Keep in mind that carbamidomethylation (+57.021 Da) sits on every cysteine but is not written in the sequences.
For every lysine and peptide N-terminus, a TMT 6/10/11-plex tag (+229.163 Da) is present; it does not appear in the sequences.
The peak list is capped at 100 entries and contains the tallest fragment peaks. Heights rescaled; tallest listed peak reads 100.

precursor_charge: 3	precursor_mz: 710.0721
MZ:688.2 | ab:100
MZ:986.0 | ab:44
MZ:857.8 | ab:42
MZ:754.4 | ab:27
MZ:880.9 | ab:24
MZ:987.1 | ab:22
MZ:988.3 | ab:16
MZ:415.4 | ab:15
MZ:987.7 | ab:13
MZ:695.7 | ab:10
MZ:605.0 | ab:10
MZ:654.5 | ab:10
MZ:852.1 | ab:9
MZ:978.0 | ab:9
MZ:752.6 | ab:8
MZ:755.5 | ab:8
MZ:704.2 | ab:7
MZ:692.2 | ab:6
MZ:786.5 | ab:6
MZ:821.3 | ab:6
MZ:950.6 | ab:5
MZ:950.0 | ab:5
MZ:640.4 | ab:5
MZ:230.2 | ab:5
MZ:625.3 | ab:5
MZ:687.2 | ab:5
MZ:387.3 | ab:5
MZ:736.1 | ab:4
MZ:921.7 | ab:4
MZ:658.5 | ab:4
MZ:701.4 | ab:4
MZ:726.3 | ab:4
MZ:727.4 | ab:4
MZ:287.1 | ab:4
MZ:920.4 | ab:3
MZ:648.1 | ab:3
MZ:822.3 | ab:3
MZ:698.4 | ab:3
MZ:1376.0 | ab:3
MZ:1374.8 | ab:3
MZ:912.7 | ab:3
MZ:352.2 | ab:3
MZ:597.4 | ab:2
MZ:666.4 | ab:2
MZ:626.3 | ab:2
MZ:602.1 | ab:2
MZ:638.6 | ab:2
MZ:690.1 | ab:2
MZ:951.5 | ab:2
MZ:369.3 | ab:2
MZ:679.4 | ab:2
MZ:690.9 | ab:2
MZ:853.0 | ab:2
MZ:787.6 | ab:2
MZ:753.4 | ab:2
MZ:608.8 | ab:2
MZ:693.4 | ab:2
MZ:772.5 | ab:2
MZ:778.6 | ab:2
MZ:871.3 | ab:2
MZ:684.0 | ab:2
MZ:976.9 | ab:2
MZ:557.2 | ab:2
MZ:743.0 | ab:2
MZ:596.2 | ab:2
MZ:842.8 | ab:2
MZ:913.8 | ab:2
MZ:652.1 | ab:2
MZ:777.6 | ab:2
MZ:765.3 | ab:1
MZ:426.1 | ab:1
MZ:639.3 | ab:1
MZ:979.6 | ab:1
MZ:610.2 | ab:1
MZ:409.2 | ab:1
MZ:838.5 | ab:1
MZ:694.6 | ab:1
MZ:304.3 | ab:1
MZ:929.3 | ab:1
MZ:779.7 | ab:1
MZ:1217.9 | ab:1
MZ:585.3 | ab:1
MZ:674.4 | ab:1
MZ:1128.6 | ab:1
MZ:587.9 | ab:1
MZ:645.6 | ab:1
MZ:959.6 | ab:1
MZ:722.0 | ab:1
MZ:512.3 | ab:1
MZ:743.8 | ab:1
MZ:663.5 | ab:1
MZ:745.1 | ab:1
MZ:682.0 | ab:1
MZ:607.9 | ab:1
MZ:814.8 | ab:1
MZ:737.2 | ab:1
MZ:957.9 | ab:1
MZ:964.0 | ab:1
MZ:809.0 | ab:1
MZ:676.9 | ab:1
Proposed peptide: GQPLEPKVYTMGPPR, secure
Mods: only the fixed ones
Formula: C91[13C]8H160N22[15N]2O25S
Neutral mass: 2127.194 Da
Labelled peaks: 688.2 (y10++), 857.8 (y13++), 754.4 (b5), 880.9 (b12++), 415.4 (b2), 605.0 (b7++), 654.5 (b8++), 852.1 (b11++), 978.0 (b14++), 752.6 (y11++), 755.5 (b5 iso1), 704.2 (p-H2O+++), 786.5 (b10++), 821.3 (y7), 640.4 (y6-H2O), 625.3 (b4), 387.3 (a2), 921.7 (y14++), 726.3 (a5), 287.1 (b1), 920.4 (y8), 822.3 (y7 iso1), 1374.8 (y10), 352.2 (y3-NH3), 597.4 (a4), 626.3 (b4 iso1)

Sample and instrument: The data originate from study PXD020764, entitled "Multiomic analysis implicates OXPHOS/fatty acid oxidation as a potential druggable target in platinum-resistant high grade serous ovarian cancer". organism=Homo sapiens. Sample details: material: cells; health: high grade serous ovarian cancer; extract: acetyl-lysine peptide enrichment (acetylome); multiplexed conditions: cell line pairs (platinum-sensitive and resistant), carboplatin 8 h, 24 h or vehicle, plus bridge channel. The digestion used trypsin. These are CID spectra acquired on Orbitrap Fusion. Fragment tolerance: 0.5 m/z.